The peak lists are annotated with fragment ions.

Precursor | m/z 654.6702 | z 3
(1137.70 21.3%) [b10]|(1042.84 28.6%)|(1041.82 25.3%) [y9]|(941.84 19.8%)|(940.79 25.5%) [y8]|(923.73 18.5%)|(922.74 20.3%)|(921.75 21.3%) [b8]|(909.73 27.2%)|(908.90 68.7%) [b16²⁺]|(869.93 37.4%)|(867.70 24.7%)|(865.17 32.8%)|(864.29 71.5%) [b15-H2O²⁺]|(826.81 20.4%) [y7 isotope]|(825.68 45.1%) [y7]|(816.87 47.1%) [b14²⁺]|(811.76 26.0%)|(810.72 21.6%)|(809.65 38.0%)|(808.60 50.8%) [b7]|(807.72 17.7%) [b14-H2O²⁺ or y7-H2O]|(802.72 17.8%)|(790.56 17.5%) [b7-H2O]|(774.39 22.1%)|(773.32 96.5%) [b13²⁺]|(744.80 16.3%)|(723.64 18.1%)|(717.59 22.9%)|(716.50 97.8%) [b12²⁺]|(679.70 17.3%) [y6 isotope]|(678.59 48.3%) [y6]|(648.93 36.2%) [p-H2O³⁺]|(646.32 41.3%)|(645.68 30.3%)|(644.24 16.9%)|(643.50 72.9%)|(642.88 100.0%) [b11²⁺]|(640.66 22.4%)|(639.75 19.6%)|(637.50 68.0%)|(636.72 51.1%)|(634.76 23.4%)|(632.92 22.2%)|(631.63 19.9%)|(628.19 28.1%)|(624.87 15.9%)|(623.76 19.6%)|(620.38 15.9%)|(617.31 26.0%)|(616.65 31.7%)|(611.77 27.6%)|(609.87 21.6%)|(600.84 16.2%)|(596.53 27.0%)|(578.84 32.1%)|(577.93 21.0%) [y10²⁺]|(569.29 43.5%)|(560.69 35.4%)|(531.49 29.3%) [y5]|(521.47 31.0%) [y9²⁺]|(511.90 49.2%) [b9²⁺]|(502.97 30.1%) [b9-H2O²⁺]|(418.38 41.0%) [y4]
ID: M[+15.9949]PAYETVLTDFFLSLAK
P(correct): 0.90
Mods: oxidation on M1
Elemental formula: C92H140N18O27S
Mass error: +1.6 ppm
Explained intensity: 48%
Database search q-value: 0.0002
Observed mass: 1960.989 Da
Order taken from the database: M1-V7, L15-A16

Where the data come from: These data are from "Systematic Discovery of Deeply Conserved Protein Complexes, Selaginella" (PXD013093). The sample comes from Selaginella moellendorffii. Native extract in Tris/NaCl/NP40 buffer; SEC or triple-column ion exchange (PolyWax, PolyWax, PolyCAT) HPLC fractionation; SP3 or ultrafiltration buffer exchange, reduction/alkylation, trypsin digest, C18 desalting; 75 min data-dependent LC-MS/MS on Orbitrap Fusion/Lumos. Conditions of this sample: run type: fraction series; material: green tissue; extract: native protein extract, size exclusion chromatography; fraction: SEC fraction 23. The protease here was trypsin. Instrument: Orbitrap Fusion Lumos. Fragment masses are of low resolution, good to about 0.5 m/z.